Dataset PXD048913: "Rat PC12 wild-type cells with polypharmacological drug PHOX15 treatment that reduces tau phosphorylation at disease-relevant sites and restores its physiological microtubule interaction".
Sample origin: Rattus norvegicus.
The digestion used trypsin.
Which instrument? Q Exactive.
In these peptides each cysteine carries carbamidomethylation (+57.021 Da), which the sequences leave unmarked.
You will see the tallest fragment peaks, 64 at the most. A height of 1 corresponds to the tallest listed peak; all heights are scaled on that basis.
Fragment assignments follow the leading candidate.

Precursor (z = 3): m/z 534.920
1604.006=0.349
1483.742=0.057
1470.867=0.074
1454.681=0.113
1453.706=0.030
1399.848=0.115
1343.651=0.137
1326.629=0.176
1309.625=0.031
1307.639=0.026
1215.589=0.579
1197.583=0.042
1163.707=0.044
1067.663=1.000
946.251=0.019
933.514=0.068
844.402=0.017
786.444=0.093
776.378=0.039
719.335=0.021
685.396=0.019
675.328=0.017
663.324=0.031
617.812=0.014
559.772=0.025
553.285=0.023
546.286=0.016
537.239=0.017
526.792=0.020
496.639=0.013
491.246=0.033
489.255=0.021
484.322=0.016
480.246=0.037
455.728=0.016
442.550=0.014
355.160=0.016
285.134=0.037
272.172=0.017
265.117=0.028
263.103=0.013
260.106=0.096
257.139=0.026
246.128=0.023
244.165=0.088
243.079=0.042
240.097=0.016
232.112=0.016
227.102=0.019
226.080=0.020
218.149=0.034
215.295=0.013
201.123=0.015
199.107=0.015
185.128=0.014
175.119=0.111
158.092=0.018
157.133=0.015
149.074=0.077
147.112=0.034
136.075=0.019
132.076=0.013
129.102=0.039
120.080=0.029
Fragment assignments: 1215.589 -> y(10), 1326.629 -> y(11)-NH3, 1343.651 -> y(11), 1454.681 -> y(12)-NH3, 175.119 -> y(1), 260.106 -> b(2), 1197.583 -> y(10)-H2O, 243.079 -> b(2)-NH3, 491.246 -> y(3), 663.324 -> y(11)-H2O^2, 1453.706 -> y(12)-H2O, 559.772 -> y(9)^2, 246.128 -> y(3)^2, 158.092 -> y(1)-NH3, 844.402 -> y(7)-NH3, 355.160 -> int. QPE, 232.112 -> a(2)
Match: MQQPEQALADCRR [probable, 90%]
Mods: only the fixed ones; Formula: C63H107N23O22S2; Calculated monoisotopic mass: 1601.7402 Da; Bond coverage: 5 of 12; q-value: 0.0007; Organism: Rattus norvegicus; Neutral mass: 1601.738 Da; Order not shown by the fragments: M1-Q2, E5-D10, C11-R12